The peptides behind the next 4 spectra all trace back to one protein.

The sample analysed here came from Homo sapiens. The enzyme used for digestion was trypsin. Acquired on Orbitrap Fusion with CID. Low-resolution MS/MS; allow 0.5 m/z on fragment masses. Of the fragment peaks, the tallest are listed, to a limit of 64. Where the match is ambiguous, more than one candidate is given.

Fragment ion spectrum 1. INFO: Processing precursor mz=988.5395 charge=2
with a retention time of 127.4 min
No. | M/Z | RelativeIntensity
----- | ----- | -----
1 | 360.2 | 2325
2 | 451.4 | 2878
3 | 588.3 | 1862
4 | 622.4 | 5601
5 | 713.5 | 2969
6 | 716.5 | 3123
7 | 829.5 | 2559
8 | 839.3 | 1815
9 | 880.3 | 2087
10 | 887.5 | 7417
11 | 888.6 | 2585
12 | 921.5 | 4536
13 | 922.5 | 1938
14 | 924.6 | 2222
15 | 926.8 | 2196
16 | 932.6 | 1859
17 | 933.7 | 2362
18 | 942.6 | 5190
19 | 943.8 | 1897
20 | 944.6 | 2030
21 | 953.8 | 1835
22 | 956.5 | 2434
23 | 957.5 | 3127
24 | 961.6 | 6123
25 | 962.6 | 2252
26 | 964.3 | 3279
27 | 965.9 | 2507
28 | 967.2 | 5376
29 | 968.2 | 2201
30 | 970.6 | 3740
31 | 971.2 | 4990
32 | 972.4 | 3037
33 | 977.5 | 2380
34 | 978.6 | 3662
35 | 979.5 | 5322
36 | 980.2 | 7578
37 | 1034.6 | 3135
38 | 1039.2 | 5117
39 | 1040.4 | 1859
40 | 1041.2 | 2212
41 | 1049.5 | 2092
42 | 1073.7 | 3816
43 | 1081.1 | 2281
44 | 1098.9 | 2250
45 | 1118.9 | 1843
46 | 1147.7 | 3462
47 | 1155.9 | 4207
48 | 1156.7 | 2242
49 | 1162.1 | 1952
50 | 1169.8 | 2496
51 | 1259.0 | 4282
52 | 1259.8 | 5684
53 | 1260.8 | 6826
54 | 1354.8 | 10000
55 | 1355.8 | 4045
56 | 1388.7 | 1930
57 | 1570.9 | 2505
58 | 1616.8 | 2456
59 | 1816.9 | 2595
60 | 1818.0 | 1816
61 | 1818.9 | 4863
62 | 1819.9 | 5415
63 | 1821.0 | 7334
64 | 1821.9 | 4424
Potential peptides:
1) [TMTpro]-TTDNANILLQIDNAR [99%]
Peak assignments:
y3+: 360.2
y5+: 588.3
b3+: 622.4
y6+: 716.5
y7+: 829.5
b6+: 921.5
b6+ isotope: 922.5
y8-H2O+: 924.6
y8+: 942.6
y8+ isotope: 943.8
precursor-H2O++: 979.5
b7+: 1034.6
b8+: 1147.7
y10+: 1169.8
b9+: 1260.8
y12+: 1354.8
y12+ isotope: 1355.8
b10+: 1388.7
y14+: 1570.9
b12+: 1616.8

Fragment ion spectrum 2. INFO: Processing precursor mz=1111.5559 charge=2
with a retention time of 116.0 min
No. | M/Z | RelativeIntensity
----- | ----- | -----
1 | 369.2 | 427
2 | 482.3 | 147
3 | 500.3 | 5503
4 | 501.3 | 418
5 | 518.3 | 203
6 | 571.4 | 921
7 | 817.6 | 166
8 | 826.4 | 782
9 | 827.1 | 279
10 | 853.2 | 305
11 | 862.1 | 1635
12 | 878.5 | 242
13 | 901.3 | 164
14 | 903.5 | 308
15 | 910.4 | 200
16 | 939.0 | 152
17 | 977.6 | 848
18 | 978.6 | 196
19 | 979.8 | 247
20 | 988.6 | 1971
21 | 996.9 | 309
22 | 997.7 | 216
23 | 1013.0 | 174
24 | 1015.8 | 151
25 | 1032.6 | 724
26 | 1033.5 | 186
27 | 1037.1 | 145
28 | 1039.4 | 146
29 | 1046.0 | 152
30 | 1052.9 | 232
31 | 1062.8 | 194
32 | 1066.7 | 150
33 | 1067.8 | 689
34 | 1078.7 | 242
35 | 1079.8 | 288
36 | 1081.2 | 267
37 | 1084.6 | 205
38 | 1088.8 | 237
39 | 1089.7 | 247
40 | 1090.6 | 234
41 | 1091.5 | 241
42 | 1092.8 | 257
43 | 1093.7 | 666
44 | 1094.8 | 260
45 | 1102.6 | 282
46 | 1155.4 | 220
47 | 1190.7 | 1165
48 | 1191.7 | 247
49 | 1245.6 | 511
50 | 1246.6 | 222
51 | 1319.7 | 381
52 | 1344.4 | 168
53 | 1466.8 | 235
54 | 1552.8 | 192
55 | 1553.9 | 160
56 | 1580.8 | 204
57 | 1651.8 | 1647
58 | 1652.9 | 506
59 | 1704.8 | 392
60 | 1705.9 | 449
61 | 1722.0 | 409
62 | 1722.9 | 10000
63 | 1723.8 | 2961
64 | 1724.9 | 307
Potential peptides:
1) [TMTpro]-NVSTGDVNVEM[Oxidation]NAAPGVDL [99%]
Peak assignments:
y5-H2O+: 482.3
y5+: 500.3
b2+: 518.3
y6+: 571.4
b6+: 878.5
y9+: 903.5
b7+: 977.6
b7+ isotope: 978.6
y10+: 1032.6
y10+ isotope: 1033.5
b8+: 1091.5
precursor-H2O++: 1102.6
b9+: 1190.7
b9+ isotope: 1191.7
y12+: 1245.6
y12+ isotope: 1246.6
b10+: 1319.7
b11+: 1466.8
b12+: 1580.8
b13+: 1651.8
b13+ isotope: 1652.9
b14-NH3+: 1705.9
b14+: 1722.9
b14+ isotope: 1723.8

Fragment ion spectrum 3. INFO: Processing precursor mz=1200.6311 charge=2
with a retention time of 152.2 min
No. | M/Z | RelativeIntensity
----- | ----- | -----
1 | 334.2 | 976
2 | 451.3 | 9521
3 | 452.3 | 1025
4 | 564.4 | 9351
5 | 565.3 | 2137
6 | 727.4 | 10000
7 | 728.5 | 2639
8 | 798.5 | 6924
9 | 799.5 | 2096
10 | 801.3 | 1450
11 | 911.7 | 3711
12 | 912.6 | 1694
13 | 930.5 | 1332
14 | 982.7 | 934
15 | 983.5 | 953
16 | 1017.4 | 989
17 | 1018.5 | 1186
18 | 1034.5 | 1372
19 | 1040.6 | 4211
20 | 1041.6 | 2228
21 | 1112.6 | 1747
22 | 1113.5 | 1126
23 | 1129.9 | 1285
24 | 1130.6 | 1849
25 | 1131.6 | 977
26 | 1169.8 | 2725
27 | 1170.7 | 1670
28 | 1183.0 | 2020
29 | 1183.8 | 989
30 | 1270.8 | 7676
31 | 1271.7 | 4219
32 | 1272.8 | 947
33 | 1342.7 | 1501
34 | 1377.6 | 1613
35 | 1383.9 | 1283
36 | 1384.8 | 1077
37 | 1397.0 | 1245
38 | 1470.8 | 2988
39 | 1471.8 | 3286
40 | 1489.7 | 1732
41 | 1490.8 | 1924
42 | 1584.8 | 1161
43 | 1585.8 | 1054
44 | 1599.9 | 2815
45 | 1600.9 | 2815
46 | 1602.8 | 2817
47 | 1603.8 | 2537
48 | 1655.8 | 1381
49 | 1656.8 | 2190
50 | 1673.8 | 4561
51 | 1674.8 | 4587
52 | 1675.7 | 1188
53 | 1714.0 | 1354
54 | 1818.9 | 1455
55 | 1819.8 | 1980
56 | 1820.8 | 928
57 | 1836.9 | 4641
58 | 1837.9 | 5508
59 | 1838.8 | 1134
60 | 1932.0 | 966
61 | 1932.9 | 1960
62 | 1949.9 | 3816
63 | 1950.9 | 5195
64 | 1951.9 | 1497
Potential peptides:
1) ADLEMQIESLTEELAYLK[TMTpro] [99%]
Peak assignments:
y1+: 451.3
y1+ isotope: 452.3
y2+: 564.4
y2+ isotope: 565.3
y3+: 727.4
y3+ isotope: 728.5
y4+: 798.5
y4+ isotope: 799.5
b7+: 801.3
y5+: 911.7
y5+ isotope: 912.6
b8+: 930.5
b9+: 1017.4
y6+: 1040.6
y6+ isotope: 1041.6
b10-H2O+: 1112.6
b10+: 1130.6
b10+ isotope: 1131.6
y7+: 1169.8
y7+ isotope: 1170.7
y8+: 1270.8
y8+ isotope: 1271.7
b12-H2O+: 1342.7
y9+: 1383.9
y9+ isotope: 1384.8
y10+: 1470.8
b13+: 1489.7
b13+ isotope: 1490.8
b14-H2O+: 1584.8
b14-H2O+ isotope: 1585.8
y11+: 1599.9
y11+ isotope: 1600.9
b14+: 1602.8
b14+ isotope: 1603.8
b15-H2O+: 1655.8
b15-NH3+: 1656.8
b15+: 1673.8
b15+ isotope: 1674.8
b16-H2O+: 1818.9
b16-NH3+: 1819.8
b16-NH3+ isotope: 1820.8
b16+: 1836.9
b16+ isotope: 1837.9
b17-H2O+: 1932.0
b17-NH3+: 1932.9
b17+: 1949.9
b17+ isotope: 1950.9

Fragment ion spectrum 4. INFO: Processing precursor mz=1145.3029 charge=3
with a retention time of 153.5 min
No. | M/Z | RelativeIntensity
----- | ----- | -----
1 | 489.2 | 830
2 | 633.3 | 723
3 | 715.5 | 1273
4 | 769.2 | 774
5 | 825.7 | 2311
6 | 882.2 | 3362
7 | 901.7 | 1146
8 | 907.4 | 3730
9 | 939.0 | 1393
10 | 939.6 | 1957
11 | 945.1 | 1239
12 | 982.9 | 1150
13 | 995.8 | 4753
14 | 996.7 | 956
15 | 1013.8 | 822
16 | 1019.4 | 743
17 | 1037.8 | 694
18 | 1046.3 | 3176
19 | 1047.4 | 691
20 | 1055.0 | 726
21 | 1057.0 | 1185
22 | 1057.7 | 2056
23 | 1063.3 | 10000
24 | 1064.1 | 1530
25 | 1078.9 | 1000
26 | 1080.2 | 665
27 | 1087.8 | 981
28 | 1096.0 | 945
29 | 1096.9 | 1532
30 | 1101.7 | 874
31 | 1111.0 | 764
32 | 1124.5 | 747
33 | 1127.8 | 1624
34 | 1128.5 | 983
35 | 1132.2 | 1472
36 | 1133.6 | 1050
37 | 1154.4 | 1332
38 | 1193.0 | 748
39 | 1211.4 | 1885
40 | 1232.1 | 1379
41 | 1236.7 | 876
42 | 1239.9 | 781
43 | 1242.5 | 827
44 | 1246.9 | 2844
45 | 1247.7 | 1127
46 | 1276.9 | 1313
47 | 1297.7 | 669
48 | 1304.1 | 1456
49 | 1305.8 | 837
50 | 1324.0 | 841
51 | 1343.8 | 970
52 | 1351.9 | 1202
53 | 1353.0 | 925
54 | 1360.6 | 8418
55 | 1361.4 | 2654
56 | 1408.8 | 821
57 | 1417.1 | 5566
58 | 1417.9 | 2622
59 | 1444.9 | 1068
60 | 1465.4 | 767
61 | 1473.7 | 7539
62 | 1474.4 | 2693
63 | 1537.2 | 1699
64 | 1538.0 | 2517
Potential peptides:
1) [TMTpro]-TIDDLK[TMTpro]NQILNLTTDNANILLQIDN [99%]
Peak assignments:
y4+: 489.2
y6+: 715.5
b8++: 769.2
b9++: 825.7
b10++: 882.2
b11++: 939.0
b12++: 995.8
b13++: 1046.3
b14-H2O++: 1087.8
b14++: 1096.9
y10+: 1127.8
b15++: 1154.4
b16++: 1211.4
y11+: 1242.5
b17++: 1246.9
b6-H2O+: 1276.9
b18++: 1304.1
y12+: 1343.8
b19++: 1360.6
b7+: 1408.8
b20++: 1417.1
y13+: 1444.9
b21++: 1473.7
b22++: 1537.2

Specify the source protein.
Keratin, type I cytoskeletal 10 (KRT10, P13645).

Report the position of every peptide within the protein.
TIDDLKNQILNLTTDNANILLQIDN (202-226), TTDNANILLQIDNAR (214-228), ADLEMQIESLTEELAYLK (267-284), NVSTGDVNVEMNAAPGVDL (296-314).

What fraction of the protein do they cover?
They account for 64 of the protein's 584 residues (11%).